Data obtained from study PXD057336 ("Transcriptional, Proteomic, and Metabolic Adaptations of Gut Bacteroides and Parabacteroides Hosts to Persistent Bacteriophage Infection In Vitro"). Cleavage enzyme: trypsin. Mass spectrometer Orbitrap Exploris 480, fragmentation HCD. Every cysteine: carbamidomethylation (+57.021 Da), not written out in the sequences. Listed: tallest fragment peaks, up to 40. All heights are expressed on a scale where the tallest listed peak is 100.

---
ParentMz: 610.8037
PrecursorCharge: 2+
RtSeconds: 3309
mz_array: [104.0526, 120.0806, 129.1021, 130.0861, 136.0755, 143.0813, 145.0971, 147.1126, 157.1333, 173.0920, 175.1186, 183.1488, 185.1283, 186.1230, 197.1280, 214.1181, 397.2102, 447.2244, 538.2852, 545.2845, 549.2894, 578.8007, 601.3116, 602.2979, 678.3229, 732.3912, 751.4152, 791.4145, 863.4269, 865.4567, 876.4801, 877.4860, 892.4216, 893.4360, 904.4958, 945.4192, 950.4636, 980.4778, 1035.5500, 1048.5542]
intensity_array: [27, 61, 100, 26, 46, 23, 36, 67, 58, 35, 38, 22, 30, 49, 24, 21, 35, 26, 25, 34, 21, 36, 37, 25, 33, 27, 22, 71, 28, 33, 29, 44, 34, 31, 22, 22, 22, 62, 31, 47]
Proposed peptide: MPIM(+15.99)NGLEATK, 55%; M(+15.99)PIMNGLEATK, 35%
Too few site-determining ions to place the modification firmly.
Precursor neutral mass: 1219.593 Da
Annotation, assuming the first: 104.0526 immonium M; 129.1021 y1-18; 130.0861 y1-17; 147.1126 y1; 545.2845 y10^2; 578.8007 prec-64^2; 601.3116 y6-17; 602.2979 prec-17^2; 732.3912 y7
Probably mixed in: ATGSIIESSLDK [z=2] - 173.0920 b2; 549.2894 y5; 791.4145 y7; 904.4958 y8; 1048.5542 y10